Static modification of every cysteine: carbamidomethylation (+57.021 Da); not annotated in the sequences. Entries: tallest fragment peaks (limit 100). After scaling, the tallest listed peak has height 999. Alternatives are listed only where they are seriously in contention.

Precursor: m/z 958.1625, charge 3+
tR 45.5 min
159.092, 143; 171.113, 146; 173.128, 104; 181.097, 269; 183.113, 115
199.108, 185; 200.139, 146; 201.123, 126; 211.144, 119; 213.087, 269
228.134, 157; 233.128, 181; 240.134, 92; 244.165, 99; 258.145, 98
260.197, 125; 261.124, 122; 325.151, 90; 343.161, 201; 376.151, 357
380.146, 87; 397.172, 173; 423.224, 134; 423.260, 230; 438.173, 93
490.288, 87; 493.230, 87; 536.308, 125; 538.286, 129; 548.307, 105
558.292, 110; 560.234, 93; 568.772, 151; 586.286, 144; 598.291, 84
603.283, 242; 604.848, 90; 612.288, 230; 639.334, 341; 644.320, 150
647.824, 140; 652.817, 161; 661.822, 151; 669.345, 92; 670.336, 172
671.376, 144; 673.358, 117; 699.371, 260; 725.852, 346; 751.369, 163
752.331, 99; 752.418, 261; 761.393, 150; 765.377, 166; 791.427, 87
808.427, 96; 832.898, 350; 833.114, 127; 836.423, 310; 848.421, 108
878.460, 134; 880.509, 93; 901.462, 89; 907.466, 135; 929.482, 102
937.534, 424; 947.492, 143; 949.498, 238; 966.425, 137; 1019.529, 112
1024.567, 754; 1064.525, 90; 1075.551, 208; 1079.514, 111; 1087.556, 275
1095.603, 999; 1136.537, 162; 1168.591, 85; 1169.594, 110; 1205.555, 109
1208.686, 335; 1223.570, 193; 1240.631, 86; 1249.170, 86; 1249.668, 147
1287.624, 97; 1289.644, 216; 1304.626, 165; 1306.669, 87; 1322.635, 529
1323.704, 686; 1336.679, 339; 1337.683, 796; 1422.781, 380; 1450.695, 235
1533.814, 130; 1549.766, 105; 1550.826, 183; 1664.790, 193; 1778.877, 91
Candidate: YPDPLIHANDSVQVDIASGKITDYIK
P(correct): 95%
Chemical formula: C129H202N32O42
Theoretical neutral mass: 2871.4654 Da
Mass error: +0.1 ppm
Intensity explained: 64%
Cleavages seen: 21 of 25
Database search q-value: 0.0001
Protein's organism: Drosophila melanogaster
Stretches of unproven order: Y1-P2, P4-L5, N9-D10, I25-K26
Assignments: 200.139 [int. VQ-CO] | 211.144 [int. PL] | 213.087 [int. PD] | 228.134 [int. VQ] | 233.128 [a2] | 260.197 [y2] | 261.124 [b2] | 343.161 [int. QVD] | 376.151 [b3] | 380.146 [int. TDY] | 423.224 [int. PDPL] | 423.260 [y3] | 438.173 [int. HAND] | 493.230 [int. ITDY] | 536.308 [int. PDPLI] | 538.286 [y4] | 548.307 [y10 2+] | 558.292 [a5] | 568.772 [b10 2+] | 586.286 [b5] | 603.283 [b11-H2O 2+] | 604.848 [y11 2+] | 612.288 [b11 2+] | 639.334 [y5] | 652.817 [b12-H2O 2+] | 661.822 [b12 2+] | 671.376 [a6] | 699.371 [b6] | 725.852 [b13 2+] | 752.418 [y6] | 832.898 [b15 2+] | 833.114 [y23 3+] | 836.423 [b7] | 880.509 [y7] | 907.466 [b8] | 937.534 [y8] | 1024.567 [y9] | 1087.556 [y20 2+] | 1095.603 [y10] | 1136.537 [b10] | 1205.555 [b11-H2O] | 1208.686 [y11] | 1223.570 [b11] | 1249.170 [y23 2+] | 1249.668 [y23 2+ 13C] | 1304.626 [b12-H2O] | 1322.635 [b12] | 1323.704 [y12] | 1422.781 [y13] | 1450.695 [b13] | 1533.814 [y14-NH3] | 1549.766 [b14] | 1664.790 [b15]

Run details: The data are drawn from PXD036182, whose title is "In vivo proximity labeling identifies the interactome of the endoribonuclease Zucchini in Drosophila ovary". The sample was obtained from Drosophila melanogaster. Ovaries lysed in SDS, acetone precipitated, urea denatured, reduced, alkylated, trypsin digested; biotinylated peptides enriched on streptavidin beads and eluted with acetonitrile/TFA; label-free LC-MS/MS on Orbitrap Eclipse. Recorded for this sample: material: ovary; genotype: transgenic Zucchini-TurboID; treatment: bait: Zucchini-TurboID; extract: streptavidin-enriched biotinylated peptides. The proteins underwent trypsin digestion. Instrument: Orbitrap Eclipse, HCD.